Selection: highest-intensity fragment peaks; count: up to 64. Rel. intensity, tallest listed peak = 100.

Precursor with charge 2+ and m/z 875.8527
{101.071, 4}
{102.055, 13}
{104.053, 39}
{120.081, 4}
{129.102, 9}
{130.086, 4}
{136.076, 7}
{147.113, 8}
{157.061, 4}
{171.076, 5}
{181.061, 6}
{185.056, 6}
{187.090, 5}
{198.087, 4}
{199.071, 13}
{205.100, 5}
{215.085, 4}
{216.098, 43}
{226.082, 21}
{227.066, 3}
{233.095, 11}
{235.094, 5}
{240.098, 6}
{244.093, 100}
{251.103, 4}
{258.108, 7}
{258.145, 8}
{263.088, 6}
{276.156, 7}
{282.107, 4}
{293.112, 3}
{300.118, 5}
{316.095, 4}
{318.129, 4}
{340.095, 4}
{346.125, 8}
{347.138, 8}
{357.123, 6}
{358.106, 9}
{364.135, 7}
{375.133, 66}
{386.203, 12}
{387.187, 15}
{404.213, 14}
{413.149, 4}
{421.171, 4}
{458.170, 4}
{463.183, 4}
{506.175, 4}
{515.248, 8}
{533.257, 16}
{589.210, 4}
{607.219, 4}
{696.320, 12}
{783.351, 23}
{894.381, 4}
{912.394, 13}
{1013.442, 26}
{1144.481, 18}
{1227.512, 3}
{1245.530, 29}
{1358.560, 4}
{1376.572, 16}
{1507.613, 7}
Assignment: NEMMTMTESYEQEK (very high)
Precursor mass error: +0.7 ppm
Intensity explained: 91%
Protein match: Protein Spindly (SPDL1, Q96EA4)
Observed mass: 1749.691 Da
Annotated peaks:
101.071 → Q immonium
102.055 → E immonium
104.053 → M immonium
129.102 → y1-H2O
130.086 → y1-NH3
136.076 → Y immonium
147.113 → y1
205.100 → int MT-CO
215.085 → int MT-H2O
216.098 → a2
226.082 → b2-H2O
227.066 → b2-NH3
233.095 → int MT
235.094 → int MM-CO
240.098 → int EQ-H2O
244.093 → b2
251.103 → int SY
258.108 → int EQ
258.145 → y2-H2O
263.088 → int MM
276.156 → y2
293.112 → int YE
300.118 → int TES-H2O
318.129 → int TES
346.125 → int MMT-H2O
347.138 → a3
357.123 → b3-H2O
358.106 → b3-NH3
364.135 → int MMT
375.133 → b3
386.203 → y3-H2O
387.187 → y3-NH3
404.213 → y3
421.171 → int YEQ
463.183 → int TMTE
506.175 → b4
515.248 → y4-H2O
533.257 → y4
589.210 → b5-H2O
607.219 → b5
696.320 → y5
783.351 → y6
894.381 → y7-H2O
912.394 → y7
1013.442 → y8
1144.481 → y9
1227.512 → y10-H2O
1245.530 → y10
1358.560 → y11-H2O
1376.572 → y11
1507.613 → y12

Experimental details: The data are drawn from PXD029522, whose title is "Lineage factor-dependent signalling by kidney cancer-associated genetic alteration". Sample source (organism): Homo sapiens. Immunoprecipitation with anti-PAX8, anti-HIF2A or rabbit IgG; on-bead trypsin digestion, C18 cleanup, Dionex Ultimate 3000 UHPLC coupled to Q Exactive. The sample: material: cells; health: clear cell renal cell carcinoma; treatment: anti-HIF2A pull-down. The proteins underwent trypsin digestion. Instrument used: Q Exactive. Fragmentation used: HCD.